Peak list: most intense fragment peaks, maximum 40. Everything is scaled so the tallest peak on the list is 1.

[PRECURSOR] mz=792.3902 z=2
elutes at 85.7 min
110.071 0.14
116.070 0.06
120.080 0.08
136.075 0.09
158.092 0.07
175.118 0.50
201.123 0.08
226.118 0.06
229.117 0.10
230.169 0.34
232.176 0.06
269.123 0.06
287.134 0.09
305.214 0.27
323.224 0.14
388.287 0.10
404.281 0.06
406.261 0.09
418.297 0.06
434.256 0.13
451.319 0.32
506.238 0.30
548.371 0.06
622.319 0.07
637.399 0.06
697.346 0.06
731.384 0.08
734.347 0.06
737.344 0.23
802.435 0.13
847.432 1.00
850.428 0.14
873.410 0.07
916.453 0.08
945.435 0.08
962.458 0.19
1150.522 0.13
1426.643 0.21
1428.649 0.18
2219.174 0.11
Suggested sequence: [TMTpro]-EGMN[Deamidated]IVEAMER (almost certain, 99%)
Calculated mass: 1582.7656 Da; Cleavages seen: 6 of 10; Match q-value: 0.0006; Taxon: Mus musculus
Marked peaks: 158.092 y1-NH3 | 175.118 y1 | 201.123 internal N[Deamidated]I-CO | 229.117 internal N[Deamidated]I | 287.134 y2-NH3 | 305.214 whole tag | 406.261 a1 | 434.256 b1 | 506.238 y4 | 622.319 b3 | 734.347 y6 | 737.344 b4 | 847.432 y7 | 850.428 b5 | 945.435 y8-NH3 | 962.458 y8 | 1150.522 y10

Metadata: The sample analysed here came from Mus musculus. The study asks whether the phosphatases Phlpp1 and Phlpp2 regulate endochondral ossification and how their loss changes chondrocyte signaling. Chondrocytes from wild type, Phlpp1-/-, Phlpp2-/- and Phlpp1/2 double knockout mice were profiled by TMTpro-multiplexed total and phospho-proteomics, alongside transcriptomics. Sample details: material: chondrocytes; extract: total protein (unenriched); fraction: 11. Protein digestion was performed with trypsin. The mass spectrometer was Orbitrap Fusion Lumos.